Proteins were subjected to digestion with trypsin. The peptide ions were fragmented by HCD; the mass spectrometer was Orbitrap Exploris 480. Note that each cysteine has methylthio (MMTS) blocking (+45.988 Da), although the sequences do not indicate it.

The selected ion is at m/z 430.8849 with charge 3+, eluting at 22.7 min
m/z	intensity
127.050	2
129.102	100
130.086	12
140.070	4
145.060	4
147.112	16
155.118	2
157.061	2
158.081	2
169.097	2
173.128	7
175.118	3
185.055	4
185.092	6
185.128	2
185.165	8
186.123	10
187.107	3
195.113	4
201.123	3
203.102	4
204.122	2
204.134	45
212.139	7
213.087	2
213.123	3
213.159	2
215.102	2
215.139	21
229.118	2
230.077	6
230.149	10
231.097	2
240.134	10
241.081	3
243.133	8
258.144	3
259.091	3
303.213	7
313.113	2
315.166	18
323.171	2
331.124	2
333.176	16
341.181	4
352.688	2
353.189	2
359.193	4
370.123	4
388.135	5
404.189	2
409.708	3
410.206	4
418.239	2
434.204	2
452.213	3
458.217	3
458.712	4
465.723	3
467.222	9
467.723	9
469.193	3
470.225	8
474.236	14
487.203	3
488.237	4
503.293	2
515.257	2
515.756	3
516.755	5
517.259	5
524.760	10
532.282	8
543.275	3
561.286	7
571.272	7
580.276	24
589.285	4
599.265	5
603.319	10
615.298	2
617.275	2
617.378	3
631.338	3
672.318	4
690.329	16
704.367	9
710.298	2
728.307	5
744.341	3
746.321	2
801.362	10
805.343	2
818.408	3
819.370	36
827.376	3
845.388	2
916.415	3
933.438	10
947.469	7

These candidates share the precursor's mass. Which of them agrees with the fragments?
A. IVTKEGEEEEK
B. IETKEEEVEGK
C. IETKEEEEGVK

Candidate B.

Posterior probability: 99%
Peak labels: y1-H2O at 129.102; y1-NH3 at 130.086; y1 at 147.112; y2-H2O at 186.123; y2-NH3 at 187.107; int. EV-CO at 201.123; int. ET-CO at 203.102; y2 at 204.134; int. TK-H2O at 212.139; int. ET-H2O at 213.087; a2 at 215.139; int. EV at 229.118; int. TK at 230.149; int. ET at 231.097; int. KE-H2O at 240.134; int. EE-H2O at 241.081; b2 at 243.133; int. KE at 258.144; int. EE at 259.091; y3-H2O at 315.166; y3 at 333.176; int. ETK-H2O at 341.181; int. ETK at 359.193; int. EEE-H2O at 370.123; int. EEE at 388.135; y8-NH3²⁺ at 465.723; y8²⁺ at 474.236; int. EEEV at 487.203; int. ETKE at 488.237; y9-H2O²⁺ at 515.756; y9²⁺ at 524.760; y5-H2O at 543.275; y5 at 561.286; y10-H2O²⁺ at 580.276; y10²⁺ at 589.285; y6-H2O at 672.318; y6 at 690.329; y7-H2O at 801.362; y7 at 819.370; y8 at 947.469